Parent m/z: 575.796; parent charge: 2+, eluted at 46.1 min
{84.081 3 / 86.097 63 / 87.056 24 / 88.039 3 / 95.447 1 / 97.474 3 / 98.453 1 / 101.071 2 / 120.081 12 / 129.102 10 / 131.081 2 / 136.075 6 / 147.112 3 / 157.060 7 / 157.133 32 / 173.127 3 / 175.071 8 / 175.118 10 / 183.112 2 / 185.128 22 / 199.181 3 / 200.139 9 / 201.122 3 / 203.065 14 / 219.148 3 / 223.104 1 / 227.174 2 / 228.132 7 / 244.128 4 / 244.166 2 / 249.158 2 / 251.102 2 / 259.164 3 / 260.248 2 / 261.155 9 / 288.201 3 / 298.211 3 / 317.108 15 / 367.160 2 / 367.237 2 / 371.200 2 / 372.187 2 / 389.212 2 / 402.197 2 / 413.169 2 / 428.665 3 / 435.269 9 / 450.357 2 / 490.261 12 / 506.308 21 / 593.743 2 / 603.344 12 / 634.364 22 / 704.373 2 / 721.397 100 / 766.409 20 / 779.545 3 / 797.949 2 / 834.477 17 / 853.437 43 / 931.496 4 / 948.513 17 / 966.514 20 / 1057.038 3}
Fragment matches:
86.10	imm(L/I)
87.06	imm(N)
88.04	imm(D)
101.07	imm(Q)
120.08	imm(F)
173.13	internal LS-28
175.07	a2
175.12	y1
183.11	internal LS-18
200.14	internal NL-28
201.12	internal LS
203.07	b2
228.13	internal NL
288.20	y2
317.11	b3
413.17	b4-17
435.27	y3
506.31	y4
634.36	y5
704.37	y6-17
721.40	y6
834.48	y7
931.50	y8-17
948.51	y8
Candidate: SDNLSQAFIR (firm)
Formula: C49H79N15O17 | Calculated monoisotopic mass: 1149.5778 Da | Share of listed intensity explained: 59% | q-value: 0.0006 | Observed mass: 1149.577 Da

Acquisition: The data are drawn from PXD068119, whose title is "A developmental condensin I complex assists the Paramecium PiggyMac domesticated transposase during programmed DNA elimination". Taxon: Paramecium tetraurelia. The peptides result from digestion with trypsin. Note that the instrument was timsTOF Pro 2.